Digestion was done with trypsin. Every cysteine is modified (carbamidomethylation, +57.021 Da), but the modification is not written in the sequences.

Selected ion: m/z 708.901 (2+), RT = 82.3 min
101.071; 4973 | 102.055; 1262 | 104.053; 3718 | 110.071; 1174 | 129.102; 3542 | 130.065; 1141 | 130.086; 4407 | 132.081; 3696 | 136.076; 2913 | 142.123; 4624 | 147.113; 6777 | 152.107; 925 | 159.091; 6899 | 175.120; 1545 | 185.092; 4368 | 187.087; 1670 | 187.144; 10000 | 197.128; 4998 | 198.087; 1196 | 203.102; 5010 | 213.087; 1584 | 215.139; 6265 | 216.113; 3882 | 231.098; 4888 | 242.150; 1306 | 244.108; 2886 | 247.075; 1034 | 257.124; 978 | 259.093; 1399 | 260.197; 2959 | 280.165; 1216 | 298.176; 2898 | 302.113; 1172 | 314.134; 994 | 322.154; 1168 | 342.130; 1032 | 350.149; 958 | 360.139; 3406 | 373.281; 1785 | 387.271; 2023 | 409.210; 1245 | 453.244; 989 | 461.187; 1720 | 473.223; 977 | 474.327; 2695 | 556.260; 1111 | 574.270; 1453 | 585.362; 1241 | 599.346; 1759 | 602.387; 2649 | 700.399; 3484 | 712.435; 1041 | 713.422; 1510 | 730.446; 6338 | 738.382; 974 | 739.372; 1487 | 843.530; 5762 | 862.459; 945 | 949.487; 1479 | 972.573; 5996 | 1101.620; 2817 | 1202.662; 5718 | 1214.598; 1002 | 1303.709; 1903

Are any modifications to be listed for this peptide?
Modifications to report: none.

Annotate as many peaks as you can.
147.113: y1 +K; 260.197: y2 +I; 373.281: y3 +L; 474.327: y4 +T; 602.387: y5 +Q; 730.446: y6 +Q; 843.530: y7 +I; 972.573: y8 +E; 1101.620: y9 +E; 1202.662: y10 +T; 1303.709: y11 +T; 215.139: b2 +IT; 574.270: b5 +TEE; 129.102: y1-H2O; 130.086: y1-NH3; 585.362: y5-NH3; 712.435: y6-H2O; 713.422: y6-NH3; 197.128: b2-H2O; 298.176: b3-H2O; 556.260: b5-H2O; 187.144: a2; 185.092: int. TT-H2O; 203.102: int. TT; 213.087: int. TE-H2O; 231.098: int. TE; 242.150: int. IQ; 257.124: int. QQ; 259.093: int. EE; 342.130: int. TEE-H2O; 360.139: int. TEE; 461.187: int. TTEE; 473.223: int. TEEI; 101.071: Imm-Q; 102.055: Imm-E

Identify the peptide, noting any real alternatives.
1) ITTEEIQQTLIK, 99%

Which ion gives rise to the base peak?
The ion at m/z 187.144 is a2, corresponding to the first 2 residues (IT), charge 1+, minus CO.

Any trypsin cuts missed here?
Missed cleavages: none.

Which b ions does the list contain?
b2 and b5.